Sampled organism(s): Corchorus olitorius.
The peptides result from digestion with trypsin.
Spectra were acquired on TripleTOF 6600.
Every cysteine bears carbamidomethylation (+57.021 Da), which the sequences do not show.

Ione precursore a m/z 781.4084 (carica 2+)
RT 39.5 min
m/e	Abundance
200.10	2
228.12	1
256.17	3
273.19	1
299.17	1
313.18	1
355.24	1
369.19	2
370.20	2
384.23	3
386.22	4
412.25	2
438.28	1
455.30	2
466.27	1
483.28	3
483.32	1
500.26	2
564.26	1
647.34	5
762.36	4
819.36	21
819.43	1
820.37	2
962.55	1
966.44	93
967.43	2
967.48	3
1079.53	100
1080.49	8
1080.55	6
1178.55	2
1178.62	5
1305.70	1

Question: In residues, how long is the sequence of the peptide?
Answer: 15 amino acid residues.

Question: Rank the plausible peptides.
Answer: ALAQVIFGDFNPGGR
Assignment confidence: secure, 99%
Alternatives: none in contention

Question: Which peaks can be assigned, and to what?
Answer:
ion	m/z
y10	1079.53
y9	966.44
y8	819.36
y6	647.34
y11	1178.62
y4	386.22
y7	762.36
b5	483.28
b4	384.23
b3	256.17
a5	455.30
y9 13C	967.43
internal-AQ	200.10
y4-NH3	369.19
internal-LAQV	412.25
y8 13C	820.37
y5	500.26
b5-NH3	466.27

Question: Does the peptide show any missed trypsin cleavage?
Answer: No.